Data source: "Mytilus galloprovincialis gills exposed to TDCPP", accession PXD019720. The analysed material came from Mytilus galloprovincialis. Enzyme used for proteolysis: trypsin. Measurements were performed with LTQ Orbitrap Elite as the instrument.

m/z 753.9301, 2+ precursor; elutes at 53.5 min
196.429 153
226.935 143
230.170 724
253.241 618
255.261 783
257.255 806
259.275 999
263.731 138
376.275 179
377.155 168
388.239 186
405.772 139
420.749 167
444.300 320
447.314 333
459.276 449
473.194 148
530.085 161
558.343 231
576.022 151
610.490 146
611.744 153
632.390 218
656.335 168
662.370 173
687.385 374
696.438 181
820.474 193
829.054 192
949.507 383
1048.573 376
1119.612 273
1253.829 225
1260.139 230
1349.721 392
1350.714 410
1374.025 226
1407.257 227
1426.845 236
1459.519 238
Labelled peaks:
y1: 376.275
y2: 447.314
y4: 632.390
y6: 820.474
y7: 949.507
y8: 1048.573
y9: 1119.612
b2: 388.239
b3: 459.276
b4: 558.343
b5: 687.385
whole tag: 230.170
Best hit: (+229.16)-SAAVESTGQAK(+229.16) - 99%
Modifications: a TMT 6/10/11-plex tag on the N-terminus and a TMT 6/10/11-plex tag on K11 | Elemental formula: C58[13C]8H113N15[15N]2O22 | Calculated mass: 1505.8455 Da | Precursor mass error: +0.1 ppm | Share of listed intensity explained: 33% | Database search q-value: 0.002